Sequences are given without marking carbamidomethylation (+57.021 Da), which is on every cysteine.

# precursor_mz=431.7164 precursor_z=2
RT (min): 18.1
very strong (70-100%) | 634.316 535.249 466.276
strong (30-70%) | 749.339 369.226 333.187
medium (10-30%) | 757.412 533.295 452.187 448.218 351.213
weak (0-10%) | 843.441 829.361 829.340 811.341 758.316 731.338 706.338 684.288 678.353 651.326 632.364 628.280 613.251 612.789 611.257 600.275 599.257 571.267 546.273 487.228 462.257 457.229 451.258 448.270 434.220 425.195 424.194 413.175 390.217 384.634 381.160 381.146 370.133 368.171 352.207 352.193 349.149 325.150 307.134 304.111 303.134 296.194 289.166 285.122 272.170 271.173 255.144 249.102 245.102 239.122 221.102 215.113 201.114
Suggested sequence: LDVSDTGR
Certainty: 99%
Formula: C34H59N11O15; Mass error: -1.1 ppm; Backbone bonds with an ion: 5 of 7; Residues the ladder does not order: T6-R8
Peak identities: 215.113 is y2-NH3+ | 304.111 is int(SDT) | 333.187 is y3+ | 448.218 is y4+ | 535.249 is y5+ | 634.316 is y6+ | 731.338 is y7-H2O+ | 749.339 is y7+
Likely interfering peptide: ADQHFTEPPPR (3+), giving 272.170 is y2+ | 369.226 is y3+ | 452.187 is b4+ | 466.276 is y4+ | 599.257 is b5+ | 843.441 is y7+

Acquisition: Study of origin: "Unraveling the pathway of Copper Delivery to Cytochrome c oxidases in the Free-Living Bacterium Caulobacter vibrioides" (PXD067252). Source species: Caulobacter vibrioides NA1000. Sample conditions: strain: NA1000; material: whole cells. Digestion protease: trypsin. Mass spectrometer used: timsTOF Pro.